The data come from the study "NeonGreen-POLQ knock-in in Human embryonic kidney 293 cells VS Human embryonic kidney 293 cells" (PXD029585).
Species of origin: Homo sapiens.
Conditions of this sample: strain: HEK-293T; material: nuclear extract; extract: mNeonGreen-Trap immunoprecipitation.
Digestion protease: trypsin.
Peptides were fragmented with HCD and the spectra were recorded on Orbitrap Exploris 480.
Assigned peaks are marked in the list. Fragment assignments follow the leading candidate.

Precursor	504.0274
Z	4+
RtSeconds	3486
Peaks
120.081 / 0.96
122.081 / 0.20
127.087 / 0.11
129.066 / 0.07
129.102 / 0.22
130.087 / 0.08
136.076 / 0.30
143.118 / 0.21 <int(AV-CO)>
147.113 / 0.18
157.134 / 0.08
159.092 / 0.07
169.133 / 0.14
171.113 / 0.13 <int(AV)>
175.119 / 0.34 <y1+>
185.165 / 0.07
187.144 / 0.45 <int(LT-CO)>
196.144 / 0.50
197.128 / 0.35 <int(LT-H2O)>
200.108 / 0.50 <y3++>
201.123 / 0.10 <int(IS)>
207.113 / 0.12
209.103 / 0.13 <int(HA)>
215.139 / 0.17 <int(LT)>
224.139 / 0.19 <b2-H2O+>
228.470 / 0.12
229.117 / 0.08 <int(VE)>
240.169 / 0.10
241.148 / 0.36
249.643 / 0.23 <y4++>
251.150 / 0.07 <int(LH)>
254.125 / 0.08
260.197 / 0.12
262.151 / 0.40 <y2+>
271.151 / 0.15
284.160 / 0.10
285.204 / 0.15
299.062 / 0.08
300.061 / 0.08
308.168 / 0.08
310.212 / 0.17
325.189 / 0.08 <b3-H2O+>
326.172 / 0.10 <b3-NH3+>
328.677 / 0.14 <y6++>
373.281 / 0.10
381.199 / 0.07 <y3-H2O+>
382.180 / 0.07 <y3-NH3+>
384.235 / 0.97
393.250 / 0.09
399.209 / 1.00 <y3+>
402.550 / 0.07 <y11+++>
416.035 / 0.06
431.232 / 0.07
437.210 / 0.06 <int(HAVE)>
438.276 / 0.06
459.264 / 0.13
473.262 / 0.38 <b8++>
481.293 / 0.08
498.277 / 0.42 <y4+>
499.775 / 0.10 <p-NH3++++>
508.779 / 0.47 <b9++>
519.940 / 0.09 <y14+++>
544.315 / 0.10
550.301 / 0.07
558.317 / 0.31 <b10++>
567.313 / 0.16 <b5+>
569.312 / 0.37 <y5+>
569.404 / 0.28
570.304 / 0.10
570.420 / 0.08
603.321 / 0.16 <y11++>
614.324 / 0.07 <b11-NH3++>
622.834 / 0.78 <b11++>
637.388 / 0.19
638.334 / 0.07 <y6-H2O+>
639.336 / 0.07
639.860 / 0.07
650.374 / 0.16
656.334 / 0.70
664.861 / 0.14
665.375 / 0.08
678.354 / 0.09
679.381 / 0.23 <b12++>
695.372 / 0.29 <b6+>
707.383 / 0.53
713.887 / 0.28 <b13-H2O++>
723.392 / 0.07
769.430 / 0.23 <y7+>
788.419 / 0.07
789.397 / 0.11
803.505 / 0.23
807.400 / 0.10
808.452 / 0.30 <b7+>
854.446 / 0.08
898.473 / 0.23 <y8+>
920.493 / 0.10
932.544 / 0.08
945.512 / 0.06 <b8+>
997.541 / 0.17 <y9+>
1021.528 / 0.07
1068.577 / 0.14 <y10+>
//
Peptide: QLTLE[-18.0106]QLHAVEISAVHSR
Reliability: 45%
Competing matches: QLT[-18.0106]LEQLHAVEISAVHSR, 30%
The peaks do not settle the modification site.
Observed mass: 2012.080 Da